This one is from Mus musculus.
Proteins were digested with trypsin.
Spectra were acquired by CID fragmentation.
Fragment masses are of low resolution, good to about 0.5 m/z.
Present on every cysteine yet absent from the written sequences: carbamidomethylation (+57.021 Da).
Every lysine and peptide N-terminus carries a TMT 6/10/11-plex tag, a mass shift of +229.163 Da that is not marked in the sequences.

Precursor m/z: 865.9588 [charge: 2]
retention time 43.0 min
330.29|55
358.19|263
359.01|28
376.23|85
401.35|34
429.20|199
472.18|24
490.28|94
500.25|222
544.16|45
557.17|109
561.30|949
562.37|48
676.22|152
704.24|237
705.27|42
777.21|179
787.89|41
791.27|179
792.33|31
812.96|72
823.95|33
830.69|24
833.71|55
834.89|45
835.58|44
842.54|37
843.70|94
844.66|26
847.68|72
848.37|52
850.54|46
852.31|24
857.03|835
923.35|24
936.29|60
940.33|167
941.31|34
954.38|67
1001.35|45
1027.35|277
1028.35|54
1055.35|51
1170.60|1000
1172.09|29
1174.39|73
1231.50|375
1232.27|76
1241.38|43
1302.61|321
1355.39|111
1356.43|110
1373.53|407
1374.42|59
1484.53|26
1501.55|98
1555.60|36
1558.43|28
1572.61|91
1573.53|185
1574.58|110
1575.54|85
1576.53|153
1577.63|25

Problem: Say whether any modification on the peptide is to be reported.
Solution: No.

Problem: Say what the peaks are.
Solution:
- y(1) +K, 376.23
- y(2) +N, 490.28
- y(3) +A, 561.30
- y(4) +D, 676.22
- y(5) +T, 777.21
- y(6) +Y, 940.33
- y(7) +S, 1027.35
- y(8) +F, 1174.39
- y(9) +G, 1231.50
- y(10) +A, 1302.61
- y(11) +A, 1373.53
- b(2) +QA, 429.20
- b(3) +A, 500.25
- b(4) +G, 557.17
- b(5) +F, 704.24
- b(6) +S, 791.27
- b(7) +Y, 954.38
- b(8) +T, 1055.35
- b(9) +D, 1170.60
- b(10) +A, 1241.38
- b(11) +N, 1355.39
- y(3)-NH3, 544.16
- y(6)-NH3, 923.35
- b(7)-H2O, 936.29
- a(1), 330.29
- b(1) or y(1)-H2O, 358.19
- precursor-H2O²⁺, 857.03
- y(3) M+1, 562.37
- b(5) M+1, 705.27
- b(6) M+1, 792.33
- y(6) M+1, 941.31
- y(7) M+1, 1028.35
- b(11) M+1, 1356.43
- y(11) M+1, 1374.42

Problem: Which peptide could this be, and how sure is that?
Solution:
* QAAGFSYTDANK (prob. 99%)

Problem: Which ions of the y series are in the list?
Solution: y1, y2, y3, y4, y5, y6, y7, y8, y9, y10 and y11.

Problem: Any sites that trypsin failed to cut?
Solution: Missed cleavages: none.

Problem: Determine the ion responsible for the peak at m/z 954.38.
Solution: At m/z 954.38: b(7), corresponding to the first 7 residues (QAAGFSY), charge 1+.